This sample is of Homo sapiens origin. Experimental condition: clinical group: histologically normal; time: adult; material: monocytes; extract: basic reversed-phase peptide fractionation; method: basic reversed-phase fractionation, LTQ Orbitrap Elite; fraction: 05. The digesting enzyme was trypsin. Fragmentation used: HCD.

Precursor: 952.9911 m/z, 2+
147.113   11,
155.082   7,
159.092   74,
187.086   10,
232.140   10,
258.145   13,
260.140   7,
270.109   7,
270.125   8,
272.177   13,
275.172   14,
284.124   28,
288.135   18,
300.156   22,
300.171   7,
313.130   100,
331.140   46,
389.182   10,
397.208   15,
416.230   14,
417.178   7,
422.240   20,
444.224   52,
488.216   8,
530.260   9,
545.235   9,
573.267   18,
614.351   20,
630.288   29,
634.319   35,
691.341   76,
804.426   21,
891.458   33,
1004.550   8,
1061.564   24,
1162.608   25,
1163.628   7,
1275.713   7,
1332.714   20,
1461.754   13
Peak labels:
y1	147.113
y2	275.172
y3	422.240
y5	634.319
y6	691.341
y7	804.426
y8	891.458
y9	1004.550
y10	1061.564
y11	1162.608
y13	1332.714
y14	1461.754
b2	331.140
b3	444.224
b4	573.267
b5	630.288
y2-NH3	258.145
b2-H2O	313.130
a3	416.230
internal-GP	155.082
internal-GPD	270.109
internal-WI-CO	272.177
internal-IEG	300.156
internal-WI	300.171
internal-GPDF	417.178
internal-PDFQ	488.216
W immonium	159.092
Rank 1: (carb)-TWIEGLTGLSIGPDFQK
Confidence: confident, 99%
Molecular formula: C87H133N21O27; Theoretical neutral mass: 1903.9680 Da; Precursor error: -0.2 ppm; Intensity explained: 82%; Bond coverage: 14 of 16; Protein: Calponin-2 (CNN2, Q99439); Species: Homo sapiens; Measured neutral mass: 1903.968 Da; Order not shown by the fragments: T1-W2, P13-D14